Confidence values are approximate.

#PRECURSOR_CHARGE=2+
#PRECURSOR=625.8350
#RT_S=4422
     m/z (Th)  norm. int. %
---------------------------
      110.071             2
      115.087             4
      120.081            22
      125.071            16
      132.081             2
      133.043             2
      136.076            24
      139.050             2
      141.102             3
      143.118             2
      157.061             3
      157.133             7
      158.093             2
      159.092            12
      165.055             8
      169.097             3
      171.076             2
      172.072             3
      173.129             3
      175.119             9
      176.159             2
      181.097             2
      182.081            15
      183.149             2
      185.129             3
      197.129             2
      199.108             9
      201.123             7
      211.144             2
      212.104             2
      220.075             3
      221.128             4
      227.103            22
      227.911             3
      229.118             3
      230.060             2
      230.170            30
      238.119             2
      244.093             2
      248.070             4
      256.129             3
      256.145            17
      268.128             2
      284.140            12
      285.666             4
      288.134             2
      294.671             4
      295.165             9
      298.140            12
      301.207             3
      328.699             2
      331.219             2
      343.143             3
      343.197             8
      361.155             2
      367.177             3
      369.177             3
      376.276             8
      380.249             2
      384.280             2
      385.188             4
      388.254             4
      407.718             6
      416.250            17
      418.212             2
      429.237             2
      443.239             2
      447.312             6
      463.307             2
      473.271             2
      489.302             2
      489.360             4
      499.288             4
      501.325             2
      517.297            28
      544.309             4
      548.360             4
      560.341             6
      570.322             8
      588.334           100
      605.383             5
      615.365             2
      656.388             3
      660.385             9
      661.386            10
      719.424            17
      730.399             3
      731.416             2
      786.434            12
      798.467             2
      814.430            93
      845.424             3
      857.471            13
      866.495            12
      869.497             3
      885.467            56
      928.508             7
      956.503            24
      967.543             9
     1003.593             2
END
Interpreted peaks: imm Y = 136.076; internal AP-CO = 141.102; internal AL-CO = 157.133; imm W = 159.092; internal AP = 169.097; y1 = 182.081; internal AL = 185.129; internal PE-CO = 199.108; internal PE = 227.103; intact tag = 230.170; y2 = 295.165; internal APE = 298.140; internal APEA = 369.177; a1 = 388.254; b1 = 416.250; a2 = 489.302; b2-H2O = 499.288; b2 = 517.297; a3 = 560.341; b3-H2O = 570.322; b3 = 588.334; a5 = 786.434; b5 = 814.430; a6 = 857.471; b6 = 885.467; a7 = 928.508; b7 = 956.503
Likeliest peptide: [TMT6plex]-WTAPEAALY, high
Modified residues: a TMT 6/10/11-plex tag on the N-terminus; Calculated mass: 1249.6546 Da; Matched intensity: 62%; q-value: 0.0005; Neutral mass: 1249.655 Da; Termini: one end was not made by the enzyme

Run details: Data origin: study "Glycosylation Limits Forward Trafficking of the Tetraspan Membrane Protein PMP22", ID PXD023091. Origin (species): Homo sapiens. Recorded for this sample: strain: HEK293; material: cell lysate; treatment: anti-myc co-immunoprecipitation (PMP22 bait); extract: anti-myc immunoprecipitate; method: TMT 6-plex, MudPIT LC-MS/MS. For digestion, trypsin was used. Acquired with HCD fragmentation.